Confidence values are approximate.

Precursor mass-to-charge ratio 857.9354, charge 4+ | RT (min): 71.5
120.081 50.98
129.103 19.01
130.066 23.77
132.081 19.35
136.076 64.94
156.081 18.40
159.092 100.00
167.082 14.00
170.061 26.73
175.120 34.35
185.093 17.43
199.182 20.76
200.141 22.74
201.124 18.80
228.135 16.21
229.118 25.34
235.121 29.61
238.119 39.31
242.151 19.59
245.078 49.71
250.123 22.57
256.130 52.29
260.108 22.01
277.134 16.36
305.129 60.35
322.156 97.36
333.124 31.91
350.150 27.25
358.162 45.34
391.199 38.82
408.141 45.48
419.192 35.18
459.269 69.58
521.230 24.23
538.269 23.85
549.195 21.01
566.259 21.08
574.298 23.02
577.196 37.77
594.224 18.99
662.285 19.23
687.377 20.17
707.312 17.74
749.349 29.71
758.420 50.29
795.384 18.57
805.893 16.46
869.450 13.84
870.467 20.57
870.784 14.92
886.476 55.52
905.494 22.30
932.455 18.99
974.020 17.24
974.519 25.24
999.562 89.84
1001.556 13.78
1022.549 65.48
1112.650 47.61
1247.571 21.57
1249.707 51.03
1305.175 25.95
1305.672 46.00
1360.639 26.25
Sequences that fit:
- WYEDLIPSAYFPHSQTMIHLLQALDVANR 0.99
Molecular formula: C158H234N40O44S; Calculated mass: 3427.7023 Da; Error: +3.0 ppm; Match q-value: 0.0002; From protein: Small ribosomal subunit protein mS39 (PTCD3, Q96EY7); Location: 477-505; Measured neutral mass: 3427.712 Da; Residues whose order the peaks leave open: W1-Y2, E3-D4, P7-F11, S14-I18, V26-N28
Marked peaks: 159.092 is immonium W | 322.156 is a2 | 999.562 is y9 | 459.269 is y4 | 1022.549 is y18++ | 136.076 is immonium Y | 886.476 is y8 | 256.130 is int(PSA) | 1249.707 is y11 | 120.081 is immonium F | 758.420 is y7 | 245.078 is int(ED) | 1112.650 is y10 | 1305.672 is y23++ 13C | 408.141 is int(YED) | 358.162 is int(EDL) | 238.119 is int(PSA-H2O) | 419.192 is int(PSAY) | 175.120 is y1 | 235.121 is int(PH) | 350.150 is b2 | 1305.175 is y23++ | 229.118 is int(DL) | 974.519 is y17++ 13C | 521.230 is int(YEDL) | 574.298 is y5 | 905.494 is y16++ | 687.377 is y6 | 242.151 is int(LQ) | 594.224 is b4 | 201.124 is int(DL-CO) | 707.312 is b5 | 185.093 is int(PS) | 974.020 is y17++ | 167.082 is int(PS-H2O) | 869.450 is y8-NH3

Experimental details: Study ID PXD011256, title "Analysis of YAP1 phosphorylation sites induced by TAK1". Species of origin: Homo sapiens. Experimental condition: strain: HEK293T; material: cells; genotype: Flag-YAP with HA-TAK1 overexpression; extract: anti-Flag immunoprecipitate (YAP). Protein cleavage by trypsin. The measurements used LTQ Orbitrap Elite as the mass spectrometer and HCD for fragmentation.